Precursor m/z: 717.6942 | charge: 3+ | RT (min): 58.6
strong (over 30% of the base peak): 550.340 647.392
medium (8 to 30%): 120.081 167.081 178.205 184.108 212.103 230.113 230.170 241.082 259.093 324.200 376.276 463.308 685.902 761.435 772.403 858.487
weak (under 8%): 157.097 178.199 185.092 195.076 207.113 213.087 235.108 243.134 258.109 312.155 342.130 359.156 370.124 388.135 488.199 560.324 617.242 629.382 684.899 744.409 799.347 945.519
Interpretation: TQEEEISFLESPNPSSK[+229.1629]
Est. probability: 0.99
PTMs: a TMT 6/10/11-plex tag on K17
Molecular formula: C90[13C]4H148N21[15N]O35
Calculated monoisotopic mass: 2150.0582 Da
Error: +1.2 ppm
Protein match: Protein sel-1 homolog 1 (Sel1l, Q9Z2G6)
Taxon: Mus musculus
Order not fixed by the main ion series: T1-Q2, I6-E10
Matched peaks: 647.392 is y_4 | 550.340 is y_3 | 463.308 is y_2 | 212.103 is b_2-H2O | 858.487 is y_6 | 230.170 is whole tag | 230.113 is b_2 | 376.276 is y_1 | 324.200 is y_4²⁺ | 120.081 is Imm-F | 761.435 is y_5 | 241.082 is internal EE-H2O | 167.081 is internal SP-H2O | 259.093 is internal EE | 388.135 is internal EEE | 945.519 is y_7 | 359.156 is b_3 | 370.124 is internal EEE-H2O | 243.134 is internal EI | 629.382 is y_4-H2O | 185.092 is internal SP | 617.242 is b_5 | 488.199 is b_4 | 235.108 is internal SF | 157.097 is internal SP-CO | 258.109 is internal QE | 207.113 is internal SF-CO | 744.409 is y_5-NH3 | 799.347 is b_7-H2O | 213.087 is b_2-NH3 | 342.130 is b_3-NH3

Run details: The specimen is from Mus musculus. Digestion was done with trypsin. Spectra were acquired by HCD fragmentation; the instrument was Orbitrap Fusion Lumos.